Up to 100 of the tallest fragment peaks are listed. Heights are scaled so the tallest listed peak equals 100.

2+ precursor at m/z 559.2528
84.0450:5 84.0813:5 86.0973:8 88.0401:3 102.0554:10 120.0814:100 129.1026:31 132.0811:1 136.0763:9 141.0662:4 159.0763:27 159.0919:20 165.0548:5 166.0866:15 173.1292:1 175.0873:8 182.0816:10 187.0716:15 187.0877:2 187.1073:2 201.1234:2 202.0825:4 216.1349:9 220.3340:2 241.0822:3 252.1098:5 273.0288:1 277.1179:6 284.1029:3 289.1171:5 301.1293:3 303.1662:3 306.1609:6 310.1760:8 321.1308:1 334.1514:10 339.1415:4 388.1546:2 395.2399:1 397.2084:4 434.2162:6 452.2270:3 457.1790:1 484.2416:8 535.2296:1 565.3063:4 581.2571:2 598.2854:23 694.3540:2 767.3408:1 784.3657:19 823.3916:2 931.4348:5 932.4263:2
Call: DAFWNSSKY (99%)
Mods: none; Theoretical neutral mass: 1116.4876 Da; Explained intensity: 65%; Bond coverage: 7 of 8; Order not shown by the fragments: D1-A2
Annotation:
Imm-F 120.0814
a2 159.0763
y5 598.2854
Imm-W 159.0919
y6 784.3657
b2 187.0716
y1 182.0816
Imm-Y 136.0763
internal SK 216.1349
y2 310.1760
y4 484.2416
Imm-K-NH3 84.0813
y7 931.4348
internal NSS 289.1171
y3 397.2084
internal NS 202.0825
internal SSK 303.1662
a1 88.0401
internal WN 301.1293
y5-NH3 581.2571
y6-NH3 767.3408
internal FWNS 535.2296
Likely interfering peptide: NHSIIEEEF [z=2] - y1 166.0866, b2 252.1098, b3 339.1415, b4 452.2270, b6 694.3540, b7 823.3916

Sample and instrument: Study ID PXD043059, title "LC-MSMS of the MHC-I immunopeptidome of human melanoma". The sample is from Homo sapiens. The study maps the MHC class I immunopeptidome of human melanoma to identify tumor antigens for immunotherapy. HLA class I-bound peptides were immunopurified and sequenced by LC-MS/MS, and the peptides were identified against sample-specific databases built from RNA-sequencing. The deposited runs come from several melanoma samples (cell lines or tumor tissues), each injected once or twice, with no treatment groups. Experimental condition: extract: MHC class I immunoprecipitated peptides. Prep note: protease digestion skipped. For these measurements the instrument was orbitrap.